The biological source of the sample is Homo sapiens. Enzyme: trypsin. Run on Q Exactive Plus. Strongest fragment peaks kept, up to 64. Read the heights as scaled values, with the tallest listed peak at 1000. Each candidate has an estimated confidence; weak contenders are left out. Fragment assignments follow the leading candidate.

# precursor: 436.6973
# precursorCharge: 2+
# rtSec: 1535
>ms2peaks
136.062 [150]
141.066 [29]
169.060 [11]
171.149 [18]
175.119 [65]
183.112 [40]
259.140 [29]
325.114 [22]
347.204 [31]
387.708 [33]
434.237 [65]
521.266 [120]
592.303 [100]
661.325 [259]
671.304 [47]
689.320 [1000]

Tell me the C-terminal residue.
The residue is arginine (R).

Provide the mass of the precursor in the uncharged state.
The neutral mass is 871.380 Da, from (m/z − 1.00728) × 2.

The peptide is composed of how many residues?
8 amino acid residues.

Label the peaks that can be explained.
m/z 175.119: y1
m/z 347.204: y3
m/z 434.237: y4
m/z 521.266: y5
m/z 592.303: y6
m/z 259.140: y2-NH3
m/z 661.325: y7-H3PO4
m/z 183.112: b2-H3PO4
m/z 387.708: prec-H3PO4++

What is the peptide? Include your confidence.
  IS(ph)ASSATR, confident, 99%